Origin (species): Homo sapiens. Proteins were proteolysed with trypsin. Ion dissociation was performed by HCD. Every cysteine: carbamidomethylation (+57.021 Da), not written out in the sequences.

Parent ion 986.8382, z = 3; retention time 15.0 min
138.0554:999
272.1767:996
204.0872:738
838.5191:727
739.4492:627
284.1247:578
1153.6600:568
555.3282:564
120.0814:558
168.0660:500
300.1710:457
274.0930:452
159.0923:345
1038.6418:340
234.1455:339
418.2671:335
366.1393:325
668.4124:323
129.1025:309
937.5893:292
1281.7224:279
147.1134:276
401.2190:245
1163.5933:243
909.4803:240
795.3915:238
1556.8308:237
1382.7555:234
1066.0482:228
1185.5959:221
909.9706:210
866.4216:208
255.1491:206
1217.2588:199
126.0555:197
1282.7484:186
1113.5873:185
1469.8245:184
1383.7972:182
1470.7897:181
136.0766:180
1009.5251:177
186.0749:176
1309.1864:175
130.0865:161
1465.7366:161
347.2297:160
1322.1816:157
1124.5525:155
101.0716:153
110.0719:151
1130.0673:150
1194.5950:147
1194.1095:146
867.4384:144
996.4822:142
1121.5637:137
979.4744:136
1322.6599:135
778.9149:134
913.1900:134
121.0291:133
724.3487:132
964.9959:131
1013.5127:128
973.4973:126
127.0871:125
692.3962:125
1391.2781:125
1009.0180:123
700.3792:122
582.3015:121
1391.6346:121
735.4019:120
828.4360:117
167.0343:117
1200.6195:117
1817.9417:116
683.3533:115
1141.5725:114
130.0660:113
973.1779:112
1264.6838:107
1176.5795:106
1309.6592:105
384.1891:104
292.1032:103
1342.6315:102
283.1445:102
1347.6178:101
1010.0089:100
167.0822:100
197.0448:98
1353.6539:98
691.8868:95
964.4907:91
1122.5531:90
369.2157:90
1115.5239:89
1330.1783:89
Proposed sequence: WITK[Carbamyl]QQNAQGGFSSTQDTVVALHALSK
Match confidence: firm, 99%
Also possible: nothing close
PTMs: carbamylation on K4
Chemical formula: C129H204N38O42
Calculated monoisotopic mass: 2957.4995 Da
Precursor mass error: -2.3 ppm
Bond coverage: 23 of 26
From protein: Alpha-2-macroglobulin (A2M, P01023)
Residues: 1237-1263
Precursor neutral mass: 2957.493 Da
What each peak is:
  147.1134 y(1)
  234.1455 y(2)
  347.2297 y(3)
  418.2671 y(4)
  555.3282 y(5)
  668.4124 y(6)
  739.4492 y(7)
  838.5191 y(8)
  937.5893 y(9)
  1038.6418 y(10)
  1153.6600 y(11)
  1281.7224 y(12)
  1382.7555 y(13)
  691.8868 y(13)++
  1469.8245 y(14)
  735.4019 y(14)++
  1556.8308 y(15)
  778.9149 y(15)++
  1817.9417 y(18)
  909.4803 y(18)++
  973.4973 y(19)++
  1009.0180 y(20)++
  1066.0482 y(21)++
  1130.0673 y(22)++
  1194.1095 y(23)++
  1330.1783 y(25)++
  300.1710 b(2)
  401.2190 b(3)
  700.3792 b(5)
  828.4360 b(6)
  1013.5127 b(8)
  1141.5725 b(9)
  129.1025 y(1)-H2O
  130.0865 y(1)-NH3
  1264.6838 y(12)-NH3
  964.4907 y(19)-H2O++
  964.9959 y(19)-NH3++
  1121.5637 y(22)-NH3++
  1185.5959 y(23)-NH3++
  683.3533 b(5)-NH3
  996.4822 b(8)-NH3
  1124.5525 b(9)-NH3
  272.1767 a(2)
  1113.5873 a(9)
  101.0716 Q immonium
  110.0719 H immonium
  120.0814 F immonium
  159.0923 W immonium
  1009.5251 y(20)++ iso1